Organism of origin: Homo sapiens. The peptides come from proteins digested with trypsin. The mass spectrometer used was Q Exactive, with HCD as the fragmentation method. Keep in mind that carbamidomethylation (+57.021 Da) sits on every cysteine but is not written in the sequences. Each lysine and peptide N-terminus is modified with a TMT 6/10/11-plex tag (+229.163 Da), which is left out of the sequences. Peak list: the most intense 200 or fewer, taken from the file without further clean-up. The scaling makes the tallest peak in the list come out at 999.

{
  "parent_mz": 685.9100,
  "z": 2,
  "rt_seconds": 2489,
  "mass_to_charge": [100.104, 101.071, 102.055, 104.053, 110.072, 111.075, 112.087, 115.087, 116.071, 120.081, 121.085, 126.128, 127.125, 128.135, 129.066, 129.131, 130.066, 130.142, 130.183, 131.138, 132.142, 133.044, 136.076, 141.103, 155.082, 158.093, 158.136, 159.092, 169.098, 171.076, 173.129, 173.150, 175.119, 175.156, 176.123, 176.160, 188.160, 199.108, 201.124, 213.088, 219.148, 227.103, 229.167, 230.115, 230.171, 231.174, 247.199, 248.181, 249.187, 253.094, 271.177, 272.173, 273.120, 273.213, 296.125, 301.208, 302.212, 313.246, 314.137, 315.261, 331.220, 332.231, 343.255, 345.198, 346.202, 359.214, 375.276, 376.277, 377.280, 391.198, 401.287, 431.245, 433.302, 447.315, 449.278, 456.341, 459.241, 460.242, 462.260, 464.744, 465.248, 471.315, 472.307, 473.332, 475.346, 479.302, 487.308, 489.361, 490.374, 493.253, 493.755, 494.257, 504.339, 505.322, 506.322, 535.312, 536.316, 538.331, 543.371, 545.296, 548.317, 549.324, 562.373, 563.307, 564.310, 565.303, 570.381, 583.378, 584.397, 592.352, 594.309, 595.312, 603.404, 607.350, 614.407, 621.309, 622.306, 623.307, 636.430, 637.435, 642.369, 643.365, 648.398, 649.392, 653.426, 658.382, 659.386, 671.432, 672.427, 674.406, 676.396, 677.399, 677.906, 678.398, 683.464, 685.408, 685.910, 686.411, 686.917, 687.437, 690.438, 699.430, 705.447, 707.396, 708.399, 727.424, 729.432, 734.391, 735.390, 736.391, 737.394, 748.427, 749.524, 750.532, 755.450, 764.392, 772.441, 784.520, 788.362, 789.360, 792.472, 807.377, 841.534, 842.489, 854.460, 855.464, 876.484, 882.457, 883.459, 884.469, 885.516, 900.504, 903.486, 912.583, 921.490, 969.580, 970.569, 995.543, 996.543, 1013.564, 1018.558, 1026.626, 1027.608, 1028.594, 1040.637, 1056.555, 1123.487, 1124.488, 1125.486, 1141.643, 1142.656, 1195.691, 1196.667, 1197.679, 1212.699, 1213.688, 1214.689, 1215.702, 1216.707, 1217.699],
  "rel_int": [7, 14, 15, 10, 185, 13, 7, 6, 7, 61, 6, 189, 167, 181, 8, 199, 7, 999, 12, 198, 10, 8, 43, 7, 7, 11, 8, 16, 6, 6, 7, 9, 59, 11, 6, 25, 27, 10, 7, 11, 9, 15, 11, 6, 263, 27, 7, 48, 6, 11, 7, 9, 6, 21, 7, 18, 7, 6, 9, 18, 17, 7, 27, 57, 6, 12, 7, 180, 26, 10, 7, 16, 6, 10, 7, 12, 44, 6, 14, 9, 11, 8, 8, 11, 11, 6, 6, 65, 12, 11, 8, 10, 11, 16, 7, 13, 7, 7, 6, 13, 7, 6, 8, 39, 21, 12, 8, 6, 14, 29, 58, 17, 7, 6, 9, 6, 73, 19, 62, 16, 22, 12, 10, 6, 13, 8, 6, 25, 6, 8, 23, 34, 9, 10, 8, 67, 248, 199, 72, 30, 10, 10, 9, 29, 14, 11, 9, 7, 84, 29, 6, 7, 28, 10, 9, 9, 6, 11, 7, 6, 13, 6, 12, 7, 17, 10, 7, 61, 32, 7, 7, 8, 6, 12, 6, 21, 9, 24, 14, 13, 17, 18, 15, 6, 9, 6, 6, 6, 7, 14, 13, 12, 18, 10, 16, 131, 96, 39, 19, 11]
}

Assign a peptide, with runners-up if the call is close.
DNYLFLK
Confidence: 99%

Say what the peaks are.
120.081 = Imm-F; 121.085 = Imm-F iso1; 126.128 = tag reporter; 127.125 = tag reporter; 128.135 = tag reporter; 129.131 = tag reporter; 130.142 = tag reporter; 131.138 = tag reporter; 132.142 = tag reporter iso1; 136.076 = Imm-Y; 230.171 = intact tag; 231.174 = intact tag iso1; 345.198 = b1; 346.202 = b1 iso1; 376.277 = y1; 377.280 = y1 iso1; 391.198 = internal-NYL; 431.245 = a2; 459.241 = b2; 460.242 = b2 iso1; 489.361 = y2; 594.309 = a3; 595.312 = a3 iso1; 622.306 = b3; 623.307 = b3 iso1; 636.430 = y3; 637.435 = y3 iso1; 677.399 = precursor-NH3++; 677.906 = precursor-NH3++ iso1; 685.910 = precursor++; 686.411 = precursor++ iso1; 686.917 = precursor++ iso2; 707.396 = a4; 708.399 = a4 iso1; 735.390 = b4; 736.391 = b4 iso1; 737.394 = b4 iso2; 854.460 = a5; 855.464 = a5 iso1; 882.457 = b5; 883.459 = b5 iso1; 884.469 = b5 iso2; 912.583 = y5; 995.543 = b6; 996.543 = b6 iso1; 1026.626 = y6

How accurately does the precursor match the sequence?
Theoretical m/z 685.9078; mass error +3.1 ppm.

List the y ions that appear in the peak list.
y1, y2, y3, y5 and y6.